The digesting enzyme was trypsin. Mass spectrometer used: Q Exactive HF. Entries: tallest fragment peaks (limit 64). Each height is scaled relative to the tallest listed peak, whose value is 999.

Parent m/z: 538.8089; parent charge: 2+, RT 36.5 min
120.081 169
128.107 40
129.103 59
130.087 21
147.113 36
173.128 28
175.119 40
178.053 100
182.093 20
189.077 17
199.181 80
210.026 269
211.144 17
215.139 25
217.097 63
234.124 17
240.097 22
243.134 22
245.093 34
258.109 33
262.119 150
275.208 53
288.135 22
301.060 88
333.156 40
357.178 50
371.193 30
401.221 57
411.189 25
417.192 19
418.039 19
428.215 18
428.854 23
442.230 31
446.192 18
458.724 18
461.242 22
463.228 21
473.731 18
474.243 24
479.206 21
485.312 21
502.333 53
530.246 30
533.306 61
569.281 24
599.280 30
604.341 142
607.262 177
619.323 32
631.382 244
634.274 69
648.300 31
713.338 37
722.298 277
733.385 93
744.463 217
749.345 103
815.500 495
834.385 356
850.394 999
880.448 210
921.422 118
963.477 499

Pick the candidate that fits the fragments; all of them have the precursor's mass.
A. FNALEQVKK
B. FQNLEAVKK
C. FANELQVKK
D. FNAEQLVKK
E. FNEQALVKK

The answer is A. b and y ions that find a matching peak: 8 for A, 2 for B, 5 for C, 6 for D and 4 for E.

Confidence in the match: confident, 99%
Fragment annotation: {"815.500": "y7", "631.382": "y5", "744.463": "y6", "120.081": "imm F", "262.119": "b2", "129.103": "y1-18", "275.208": "y2", "502.333": "y4", "357.178": "internal EQV", "333.156": "b3", "147.113": "y1", "245.093": "b2-17", "442.230": "internal ALEQ", "371.193": "internal LEQ", "130.087": "y1-17", "485.312": "y4-17", "428.215": "internal NALE", "234.124": "a2"}